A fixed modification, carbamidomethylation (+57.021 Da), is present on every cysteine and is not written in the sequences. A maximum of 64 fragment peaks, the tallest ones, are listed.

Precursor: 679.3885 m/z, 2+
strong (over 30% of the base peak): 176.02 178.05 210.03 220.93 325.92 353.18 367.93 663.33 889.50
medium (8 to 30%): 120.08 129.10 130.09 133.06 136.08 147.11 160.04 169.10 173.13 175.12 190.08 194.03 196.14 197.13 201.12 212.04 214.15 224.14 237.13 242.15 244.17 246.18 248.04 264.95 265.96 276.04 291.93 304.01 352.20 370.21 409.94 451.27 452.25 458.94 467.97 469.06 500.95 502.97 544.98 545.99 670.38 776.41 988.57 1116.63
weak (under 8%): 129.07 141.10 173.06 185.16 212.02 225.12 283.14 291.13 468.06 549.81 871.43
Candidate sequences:
* QLQVLISSNEVK, near certain
Theoretical neutral mass: 1356.7613 Da | Intensity explained: 31% | Species: Homo sapiens
Peaks accounted for:
y1-H2O	129.10
y1-NH3	130.09
y1	147.11
a2	214.15
b2-H2O	224.14
b2-NH3	225.12
b2	242.15
y2	246.18
b3-H2O	352.20
b3-NH3	353.18
b3	370.21
b4-H2O	451.27
b4-NH3	452.25
y10-H2O 2+	549.81
y6	663.33
precursor-H2O 2+	670.38
y7	776.41
y8	889.50
y9	988.57
y10	1116.63

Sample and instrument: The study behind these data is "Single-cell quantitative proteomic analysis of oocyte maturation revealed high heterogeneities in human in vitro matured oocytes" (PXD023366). The analysed material came from Homo sapiens. Sample details: material: oocyte (single cell); time: germinal vesicle stage; treatment: none (immature). Protein cleavage by trypsin. Fragment spectra were generated by HCD and measured on Q Exactive HF.